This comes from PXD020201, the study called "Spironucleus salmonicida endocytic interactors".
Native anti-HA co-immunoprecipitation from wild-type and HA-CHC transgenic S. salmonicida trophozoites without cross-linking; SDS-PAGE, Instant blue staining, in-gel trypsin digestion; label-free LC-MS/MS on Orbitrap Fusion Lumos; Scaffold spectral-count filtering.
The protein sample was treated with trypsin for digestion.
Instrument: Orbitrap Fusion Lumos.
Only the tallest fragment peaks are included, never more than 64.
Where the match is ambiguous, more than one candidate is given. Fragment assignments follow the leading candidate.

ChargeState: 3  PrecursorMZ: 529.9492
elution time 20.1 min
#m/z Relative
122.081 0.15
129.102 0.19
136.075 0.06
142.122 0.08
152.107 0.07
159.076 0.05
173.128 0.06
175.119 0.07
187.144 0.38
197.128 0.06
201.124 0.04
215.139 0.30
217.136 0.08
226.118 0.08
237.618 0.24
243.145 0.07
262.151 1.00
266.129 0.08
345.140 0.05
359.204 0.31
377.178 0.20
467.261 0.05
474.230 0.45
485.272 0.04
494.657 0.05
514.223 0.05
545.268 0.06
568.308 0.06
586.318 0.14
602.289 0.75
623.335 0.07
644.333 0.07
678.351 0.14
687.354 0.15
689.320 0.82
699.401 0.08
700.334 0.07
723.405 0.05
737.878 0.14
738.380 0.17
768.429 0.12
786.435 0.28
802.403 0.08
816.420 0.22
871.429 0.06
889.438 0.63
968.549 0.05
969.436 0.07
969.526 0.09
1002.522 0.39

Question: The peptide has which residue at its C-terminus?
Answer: It is arginine (R).

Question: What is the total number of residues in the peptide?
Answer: A total of 15 residues.

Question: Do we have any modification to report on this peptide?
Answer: No, none.

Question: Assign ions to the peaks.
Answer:
y1 +R: 175.119
y2 +S: 262.151
y3 +D: 377.178
y4 +P: 474.230
y4++: 237.618
y5++ +G: 266.129
y6 +A: 602.289
y7 +S: 689.320
y8 +L: 802.403
y9 +S: 889.438
y10 +L: 1002.522
y13++ +ENK: 687.354
y14++ +T: 737.878
b2 +LT: 215.139
b5 +ENK: 586.318
b6 +L: 699.401
b7 +S: 786.435
y5-NH3: 514.223
y9-H2O: 871.429
y13-H2O++: 678.351
b2-H2O: 197.128
b5-H2O: 568.308
b7-H2O: 768.429
b9-H2O: 968.549
b9-NH3: 969.526
a2: 187.144
int SA: 159.076
int LS-CO: 173.128
int LS: 201.124
int AGP: 226.118
int NK: 243.145
int TEN: 345.140
int ENKL: 485.272
y14++ M+1: 738.380

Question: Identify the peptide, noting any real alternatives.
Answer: LTENKLSLSAGPDSR
Probability correct: 99%
Alternatives: none found
Likely co-fragmented peptide: MITAVADPSR, charge 2, m/z 530.78; its peaks: y3 359.204, y5 545.268, y6 644.333, y8 816.420